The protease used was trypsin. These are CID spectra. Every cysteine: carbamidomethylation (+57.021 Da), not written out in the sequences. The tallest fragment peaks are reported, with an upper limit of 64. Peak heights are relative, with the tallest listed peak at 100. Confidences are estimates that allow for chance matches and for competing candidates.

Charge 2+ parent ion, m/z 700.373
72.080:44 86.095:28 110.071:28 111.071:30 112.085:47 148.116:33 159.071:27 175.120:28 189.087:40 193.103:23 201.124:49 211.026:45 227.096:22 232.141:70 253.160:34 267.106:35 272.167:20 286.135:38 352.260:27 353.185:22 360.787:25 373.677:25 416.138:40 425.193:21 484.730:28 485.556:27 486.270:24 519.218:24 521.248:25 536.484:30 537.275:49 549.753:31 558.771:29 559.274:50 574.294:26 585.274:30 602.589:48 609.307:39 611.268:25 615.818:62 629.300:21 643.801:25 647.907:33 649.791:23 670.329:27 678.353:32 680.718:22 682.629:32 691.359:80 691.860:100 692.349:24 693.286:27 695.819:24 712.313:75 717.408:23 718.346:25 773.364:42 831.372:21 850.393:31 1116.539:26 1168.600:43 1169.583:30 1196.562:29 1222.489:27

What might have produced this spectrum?
  LGLGPLHTTYDGR: near certain, 99%

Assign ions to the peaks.
y1 = 175.120, y2 = 232.141, y5 = 611.268, y6 = 712.313, y7++ = 425.193, y10 = 1116.539, y10++ = 558.771, b11 = 1168.600, y7-H2O = 831.372, y9-H2O++ = 521.248, precursor-H2O++ = 691.359, precursor-NH3++ = 691.860, imm L/I = 86.095, imm H = 110.071, imm R-NH3 = 112.085

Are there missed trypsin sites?
Missed sites: 0.